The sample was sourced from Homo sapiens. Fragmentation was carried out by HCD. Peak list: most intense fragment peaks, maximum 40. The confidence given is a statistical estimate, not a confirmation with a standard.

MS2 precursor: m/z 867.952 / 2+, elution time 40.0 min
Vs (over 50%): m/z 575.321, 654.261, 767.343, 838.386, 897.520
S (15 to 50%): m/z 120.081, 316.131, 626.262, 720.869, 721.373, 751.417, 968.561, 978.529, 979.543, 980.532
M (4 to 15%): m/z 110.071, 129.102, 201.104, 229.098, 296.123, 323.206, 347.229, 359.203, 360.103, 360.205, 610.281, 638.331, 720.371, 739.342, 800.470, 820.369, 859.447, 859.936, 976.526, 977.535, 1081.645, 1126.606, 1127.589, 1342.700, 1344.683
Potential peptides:
- (+42.01)-WSSNHLAPPKPMSLK [0.99]
Modified residues: acetylation on the N-terminus
Formula: C79H123N21O21S
Neutral mass: 1733.889 Da
Residues whose order the peaks leave open: S3-H5, P9-K10, P11-M12, S13-K15
Marked peaks:
347.229	y3
575.321	y5
800.470	y7
897.520	y8
968.561	y9
1081.645	y10
229.098	b1
316.131	b2
654.261	b5
767.343	b6
838.386	b7
129.102	y1-H2O
820.369	b7-H2O
201.104	a1
859.447	precursor-NH3²⁺
323.206	internal-PPK
638.331	internal-PPKPMS
110.071	immonium H